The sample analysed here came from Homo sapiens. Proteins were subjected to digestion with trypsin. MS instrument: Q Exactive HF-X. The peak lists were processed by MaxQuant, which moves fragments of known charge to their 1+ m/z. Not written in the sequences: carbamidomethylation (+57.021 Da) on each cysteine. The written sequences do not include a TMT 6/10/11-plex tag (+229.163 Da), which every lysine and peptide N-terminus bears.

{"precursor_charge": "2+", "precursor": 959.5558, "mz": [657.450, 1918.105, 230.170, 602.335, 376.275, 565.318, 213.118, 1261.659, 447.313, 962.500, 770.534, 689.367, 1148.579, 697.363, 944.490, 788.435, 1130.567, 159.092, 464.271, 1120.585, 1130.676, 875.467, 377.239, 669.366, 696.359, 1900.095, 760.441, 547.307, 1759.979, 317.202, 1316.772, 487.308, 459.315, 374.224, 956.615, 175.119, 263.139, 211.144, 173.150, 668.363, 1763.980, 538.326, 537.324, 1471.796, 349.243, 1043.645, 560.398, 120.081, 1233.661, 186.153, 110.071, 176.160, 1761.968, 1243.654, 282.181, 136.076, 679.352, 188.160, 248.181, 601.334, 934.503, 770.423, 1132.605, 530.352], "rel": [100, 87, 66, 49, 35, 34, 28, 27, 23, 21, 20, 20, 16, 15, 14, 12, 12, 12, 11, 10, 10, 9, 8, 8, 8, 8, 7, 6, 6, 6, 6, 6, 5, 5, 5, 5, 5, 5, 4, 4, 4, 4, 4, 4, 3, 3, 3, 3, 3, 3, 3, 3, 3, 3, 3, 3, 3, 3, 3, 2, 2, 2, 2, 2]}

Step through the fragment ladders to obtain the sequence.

Converting the precursor at m/z 959.5558 (2+) to neutral mass gives 1917.097 Da.

The y series is read from the C-terminus and starts from water plus a proton (19.018):
y1 376.275: +357.257 = K(+229.16)
y2 447.313: +71.038 = A
y3 560.398: +113.085 = L/I
y4 657.450: +97.052 = P
y5 770.534: +113.084 = L/I
y6 956.615: +186.081 = W
y7 1043.645: +87.030 = S
y8 1130.676: +87.031 = S
y 1316.772: +186.096 = a mass that would fit W, or S + V
Last y ion to whole peptide (MH+): 601.33 = maybe W + W, after taking off the terminal +229.16

The b series is read from the N-terminus and starts from a proton (1.007):
b1 317.202: +316.195 = S with the terminal +229.16
b2 374.224: +57.022 = G
b3 487.308: +113.084 = L/I
b4 602.335: +115.027 = D
b5 689.367: +87.032 = S
b6 788.435: +99.068 = V
b7 875.467: +87.032 = S
b8 962.500: +87.033 = S
b9 1148.579: +186.079 = W
b10 1261.659: +113.080 = L/I
b12 1471.796: +210.137 = a mass that would fit L/I + P
MH+ - H2O - last b ion: 428.30 = a mass that would fit A + K(+229.16)

The matched peptide reads SGLDSVSSWLPLAK and has a calculated mass of 1917.098 Da. Telling L from I takes more than these masses.

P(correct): 99%
Annotated peaks: 376.28 y1 | 447.31 y2 | 560.40 y3 | 657.45 y4 | 770.53 y5 | 956.62 y6 | 1043.65 y7 | 1130.68 y8 | 1316.77 y10 | 317.20 b1 | 374.22 b2 | 487.31 b3 | 602.34 b4 | 689.37 b5 | 788.44 b6 | 875.47 b7 | 962.50 b8 | 1148.58 b9 | 1261.66 b10 | 1471.80 b12 | 770.42 b6-H2O | 944.49 b8-H2O | 1130.57 b9-H2O | 1243.65 b10-H2O | 459.32 a3 | 760.44 a6 | 934.50 a8 | 1120.59 a9 | 1233.66 a10 | 1918.11 precursor | 211.14 internal LP | 282.18 internal PLA | 159.09 immonium W | 230.17 whole tag